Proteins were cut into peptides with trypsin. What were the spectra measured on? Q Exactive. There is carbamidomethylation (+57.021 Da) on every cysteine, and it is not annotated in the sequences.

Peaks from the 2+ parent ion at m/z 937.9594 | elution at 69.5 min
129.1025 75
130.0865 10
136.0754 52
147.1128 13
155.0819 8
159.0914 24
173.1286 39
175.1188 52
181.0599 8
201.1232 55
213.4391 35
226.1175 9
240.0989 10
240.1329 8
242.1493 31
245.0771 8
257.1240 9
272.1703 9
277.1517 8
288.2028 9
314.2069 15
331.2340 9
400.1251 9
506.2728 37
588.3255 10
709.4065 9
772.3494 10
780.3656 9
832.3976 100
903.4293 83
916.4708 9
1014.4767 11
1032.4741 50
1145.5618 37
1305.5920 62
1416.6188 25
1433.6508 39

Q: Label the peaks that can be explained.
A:
175.1188	y1+
288.2028	y2+
506.2728	y4+
832.3976	y7+
903.4293	y8+
1032.4741	y9+
1145.5618	y10+
1305.5920	y11+
1433.6508	y12+
201.1232	b2+
314.2069	b3+
1416.6188	y12-NH3+
772.3494	y13-H2O++
173.1286	a2+
242.1493	LQ internal
257.1240	QQ internal

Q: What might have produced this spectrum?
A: SLLQQCLEAPNDSMLR - 99%

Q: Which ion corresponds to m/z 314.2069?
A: The ion observed at m/z 314.2069 is b3+. It represents the first 3 residues (SLL), charge 1+.

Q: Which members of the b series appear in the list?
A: b2 and b3.

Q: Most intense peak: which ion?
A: Peak at m/z 832.3976, assigned y7+: the last 7 residues (PNDSMLR), charge 1+.

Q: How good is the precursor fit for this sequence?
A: The error is +0.9 ppm, given a calculated m/z of 937.9586.